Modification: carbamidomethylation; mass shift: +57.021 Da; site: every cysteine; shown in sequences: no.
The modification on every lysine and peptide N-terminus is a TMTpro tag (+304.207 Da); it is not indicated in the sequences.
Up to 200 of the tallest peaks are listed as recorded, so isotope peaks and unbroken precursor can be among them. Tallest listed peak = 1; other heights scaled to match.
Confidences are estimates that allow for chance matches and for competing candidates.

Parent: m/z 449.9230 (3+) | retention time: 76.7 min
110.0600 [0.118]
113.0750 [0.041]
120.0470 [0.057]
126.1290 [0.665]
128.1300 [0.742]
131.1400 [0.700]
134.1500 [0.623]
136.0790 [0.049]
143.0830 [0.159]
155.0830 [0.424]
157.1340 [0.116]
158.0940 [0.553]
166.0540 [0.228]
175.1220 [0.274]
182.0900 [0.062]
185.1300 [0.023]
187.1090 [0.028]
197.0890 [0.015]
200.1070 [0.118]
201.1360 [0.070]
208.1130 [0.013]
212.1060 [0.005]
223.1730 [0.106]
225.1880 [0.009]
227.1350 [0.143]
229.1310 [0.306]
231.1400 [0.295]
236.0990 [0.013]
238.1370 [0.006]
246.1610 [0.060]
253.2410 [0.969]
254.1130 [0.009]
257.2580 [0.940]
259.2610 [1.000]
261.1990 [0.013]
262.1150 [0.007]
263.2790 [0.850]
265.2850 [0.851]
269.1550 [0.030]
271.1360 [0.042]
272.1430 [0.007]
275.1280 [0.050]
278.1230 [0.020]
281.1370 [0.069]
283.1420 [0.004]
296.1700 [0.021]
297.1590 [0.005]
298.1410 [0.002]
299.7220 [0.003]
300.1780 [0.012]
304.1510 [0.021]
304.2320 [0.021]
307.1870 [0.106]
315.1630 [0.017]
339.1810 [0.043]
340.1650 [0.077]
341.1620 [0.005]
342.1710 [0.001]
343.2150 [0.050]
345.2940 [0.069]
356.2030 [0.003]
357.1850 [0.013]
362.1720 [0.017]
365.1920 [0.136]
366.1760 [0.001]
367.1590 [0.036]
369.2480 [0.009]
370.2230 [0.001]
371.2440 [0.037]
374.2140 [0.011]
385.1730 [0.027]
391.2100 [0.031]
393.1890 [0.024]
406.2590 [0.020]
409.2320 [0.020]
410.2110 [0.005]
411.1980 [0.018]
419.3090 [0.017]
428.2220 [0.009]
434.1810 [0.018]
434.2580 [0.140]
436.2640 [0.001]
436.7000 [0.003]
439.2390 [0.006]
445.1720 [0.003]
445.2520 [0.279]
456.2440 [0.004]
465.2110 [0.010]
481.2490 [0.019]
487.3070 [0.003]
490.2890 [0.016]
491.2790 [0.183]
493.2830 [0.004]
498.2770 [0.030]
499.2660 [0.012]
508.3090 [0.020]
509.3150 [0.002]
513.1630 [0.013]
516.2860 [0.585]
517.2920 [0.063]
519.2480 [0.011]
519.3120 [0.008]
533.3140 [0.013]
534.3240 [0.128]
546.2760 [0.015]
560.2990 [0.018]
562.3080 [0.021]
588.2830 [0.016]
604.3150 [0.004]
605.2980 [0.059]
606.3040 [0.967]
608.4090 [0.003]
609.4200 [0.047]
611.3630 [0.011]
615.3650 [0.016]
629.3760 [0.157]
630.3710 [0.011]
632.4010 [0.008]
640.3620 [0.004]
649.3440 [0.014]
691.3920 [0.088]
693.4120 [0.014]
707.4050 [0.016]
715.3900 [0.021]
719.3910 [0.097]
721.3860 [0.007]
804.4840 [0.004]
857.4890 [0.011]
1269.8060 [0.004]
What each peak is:
- 126.1290: reporter
- 128.1300: reporter
- 131.1400: reporter
- 134.1500: reporter
- 158.0940: y(1)-NH3
- 175.1220: y(1)
- 229.1310: y(2)-NH3
- 246.1610: y(2)
- 356.2030: y(3)-H2O
- 357.1850: y(3)-NH3
- 369.2480: internal-LLAA
- 374.2140: y(3)
- 406.2590: a(1)
- 428.2220: y(4)-NH3
- 434.2580: b(1)
- 445.2520: y(4)
- 491.2790: b(2)
- 499.2660: y(5)-NH3
- 516.2860: y(5)
- 517.2920: y(5) iso1
- 606.3040: b(3)
- 629.3760: y(6)
- 691.3920: a(4)
- 719.3910: b(4)
- 857.4890: y(8)
Match: EGDLLAAQAR
Probability: 99%
Chemical formula: C51[13C]7H99N15[15N]2O19
Share of listed intensity explained: 44%
Cleavages seen: 9 of 9
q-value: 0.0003

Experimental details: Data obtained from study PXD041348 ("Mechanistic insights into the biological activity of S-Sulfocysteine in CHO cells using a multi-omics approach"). The sample material stems from Cricetulus griseus. Recorded for this sample: run type: fraction series; strain: CHO-K1 GS; material: cells; extract: tryptic peptides, high pH reversed-phase fraction; fraction: fraction 1. Protease used: trypsin. The spectra were recorded on timsTOF Pro.